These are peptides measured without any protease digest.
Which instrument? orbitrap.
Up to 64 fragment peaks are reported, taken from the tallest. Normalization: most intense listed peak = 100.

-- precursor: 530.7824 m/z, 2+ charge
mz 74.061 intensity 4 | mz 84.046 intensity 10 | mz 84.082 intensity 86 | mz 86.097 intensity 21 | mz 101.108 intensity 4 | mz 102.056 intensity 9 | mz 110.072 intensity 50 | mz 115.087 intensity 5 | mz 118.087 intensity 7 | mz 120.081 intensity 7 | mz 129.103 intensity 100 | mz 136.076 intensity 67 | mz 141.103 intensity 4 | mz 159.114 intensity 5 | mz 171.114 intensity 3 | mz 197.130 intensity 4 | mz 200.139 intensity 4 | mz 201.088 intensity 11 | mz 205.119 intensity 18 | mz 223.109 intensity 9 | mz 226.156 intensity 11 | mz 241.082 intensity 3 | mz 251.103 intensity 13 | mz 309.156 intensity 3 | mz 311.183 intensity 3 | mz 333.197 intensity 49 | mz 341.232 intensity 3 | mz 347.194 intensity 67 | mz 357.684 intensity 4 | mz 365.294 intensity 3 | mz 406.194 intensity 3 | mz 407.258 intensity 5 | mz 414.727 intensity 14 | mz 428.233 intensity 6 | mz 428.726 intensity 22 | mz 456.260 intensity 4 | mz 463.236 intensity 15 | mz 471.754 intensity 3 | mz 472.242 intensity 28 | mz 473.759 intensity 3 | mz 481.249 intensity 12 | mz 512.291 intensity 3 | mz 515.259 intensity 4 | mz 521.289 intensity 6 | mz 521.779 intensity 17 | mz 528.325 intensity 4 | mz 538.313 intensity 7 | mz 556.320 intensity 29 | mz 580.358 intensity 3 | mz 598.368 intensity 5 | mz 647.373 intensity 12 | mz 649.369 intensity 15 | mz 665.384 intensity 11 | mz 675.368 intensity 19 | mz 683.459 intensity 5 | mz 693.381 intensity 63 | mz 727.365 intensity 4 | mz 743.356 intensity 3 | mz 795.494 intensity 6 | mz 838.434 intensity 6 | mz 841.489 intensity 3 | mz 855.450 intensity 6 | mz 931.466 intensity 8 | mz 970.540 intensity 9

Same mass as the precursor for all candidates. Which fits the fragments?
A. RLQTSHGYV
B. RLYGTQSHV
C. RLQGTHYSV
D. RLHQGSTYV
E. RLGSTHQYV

C, RLQGTHYSV.

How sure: 98%
Peak annotations:
118.087 y1 +V
205.119 y2 +S
556.320 b5
693.381 b6 +H
347.194 b6++
428.726 b7++ +Y
472.242 b8++ +S
538.313 b5-H2O
675.368 b6-H2O
838.434 b7-H2O
463.236 b8-H2O++
528.325 a5
665.384 a6
521.779 precursor-H2O++
223.109 int. YS-CO
251.103 int. YS
74.061 Imm-T
84.046 Imm-Q-NH3
86.097 Imm-L/I
110.072 Imm-H
136.076 Imm-Y